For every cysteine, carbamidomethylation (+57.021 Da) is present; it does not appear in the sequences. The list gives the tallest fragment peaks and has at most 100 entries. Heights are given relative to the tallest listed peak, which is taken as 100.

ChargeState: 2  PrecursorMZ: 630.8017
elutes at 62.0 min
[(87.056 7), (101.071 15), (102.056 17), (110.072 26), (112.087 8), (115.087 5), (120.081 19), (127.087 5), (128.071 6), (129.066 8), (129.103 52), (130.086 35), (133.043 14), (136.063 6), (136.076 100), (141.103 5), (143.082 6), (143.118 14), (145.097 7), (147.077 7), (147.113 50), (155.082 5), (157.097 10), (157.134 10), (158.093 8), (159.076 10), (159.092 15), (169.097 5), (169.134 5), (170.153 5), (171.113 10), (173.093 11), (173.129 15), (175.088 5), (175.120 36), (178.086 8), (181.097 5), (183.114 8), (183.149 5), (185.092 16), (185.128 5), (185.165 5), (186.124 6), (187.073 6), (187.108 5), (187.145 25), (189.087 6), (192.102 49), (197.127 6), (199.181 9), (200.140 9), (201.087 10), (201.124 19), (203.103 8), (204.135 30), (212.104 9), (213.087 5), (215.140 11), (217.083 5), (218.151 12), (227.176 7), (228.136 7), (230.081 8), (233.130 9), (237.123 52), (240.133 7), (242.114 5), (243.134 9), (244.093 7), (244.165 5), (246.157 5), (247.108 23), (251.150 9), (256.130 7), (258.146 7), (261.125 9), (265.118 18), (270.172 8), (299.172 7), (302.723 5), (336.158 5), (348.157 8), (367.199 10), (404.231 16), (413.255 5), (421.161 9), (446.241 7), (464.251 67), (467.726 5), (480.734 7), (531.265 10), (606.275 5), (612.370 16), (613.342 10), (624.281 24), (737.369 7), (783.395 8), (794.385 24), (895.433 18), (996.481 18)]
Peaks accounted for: 129.103 y1-H2O | 130.086 y1-NH3 | 133.043 Imm-C(cam) | 136.076 Imm-Y | 147.113 y1 | 186.124 y2-H2O | 187.108 y2-NH3 | 204.135 y2 | 237.123 a2 | 247.108 b2-H2O | 265.118 b2 | 348.157 b3-H2O | 367.199 y3 | 446.241 y4-H2O | 464.251 y4 | 624.281 y5 | 737.369 y6 | 794.385 y7 | 895.433 y8 | 996.481 y9
Possible sequences: {"YTTTGLCPYGK": "near certain, 99%"}
PTMs: only the fixed ones
Formula: C56H85N13O18S
Theoretical neutral mass: 1259.5856 Da
Precursor mass error: +2.6 ppm
Explained intensity: 43%
Bonds covered: 9 of 10

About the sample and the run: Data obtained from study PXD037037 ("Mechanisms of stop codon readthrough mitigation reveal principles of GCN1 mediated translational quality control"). Species listed for the study: Caenorhabditis elegans and Homo sapiens. The enzyme used for digestion was trypsin. MS/MS on Q Exactive HF, fragmentation by HCD.